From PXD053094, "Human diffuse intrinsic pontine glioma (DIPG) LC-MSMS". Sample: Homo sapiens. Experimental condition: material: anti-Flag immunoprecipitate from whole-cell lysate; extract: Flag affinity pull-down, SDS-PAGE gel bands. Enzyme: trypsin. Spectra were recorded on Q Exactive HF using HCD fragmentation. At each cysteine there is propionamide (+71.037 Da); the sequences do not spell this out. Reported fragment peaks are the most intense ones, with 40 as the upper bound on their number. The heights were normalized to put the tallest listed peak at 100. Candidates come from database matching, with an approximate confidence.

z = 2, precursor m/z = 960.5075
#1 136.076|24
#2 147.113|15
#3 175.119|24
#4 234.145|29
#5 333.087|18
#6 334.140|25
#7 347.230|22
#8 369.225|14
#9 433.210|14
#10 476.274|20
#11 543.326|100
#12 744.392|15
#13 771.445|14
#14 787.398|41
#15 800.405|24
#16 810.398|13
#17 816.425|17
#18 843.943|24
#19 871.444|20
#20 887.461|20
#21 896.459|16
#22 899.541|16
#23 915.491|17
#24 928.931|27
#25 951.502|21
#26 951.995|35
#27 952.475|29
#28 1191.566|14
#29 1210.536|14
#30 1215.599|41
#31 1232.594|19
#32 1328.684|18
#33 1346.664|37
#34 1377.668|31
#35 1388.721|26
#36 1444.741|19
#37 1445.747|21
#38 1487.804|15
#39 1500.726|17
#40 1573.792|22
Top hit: KQAFEELRDDLVELSK
Probability correct: 90%
Other candidates: none in contention
PTMs: none
Chemical formula: C84H138N22O29
Error: +0.2 ppm
Bonds covered: 7 of 15
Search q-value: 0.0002
Protein: Pumilio homolog 3 (PUM3, Q15397)
Protein positions: 196-211
Protein's organism: Homo sapiens
Observed mass: 1919.000 Da
Peak identities:
147.113 y1
234.145 y2
347.230 y3
476.274 y4
1445.747 y12
896.459 y15^2
1232.594 b10
1444.741 b12
1573.792 b13
787.398 b13^2
843.943 b14^2
887.461 b15^2
951.502 prec-H2O^2
951.995 prec-NH3^2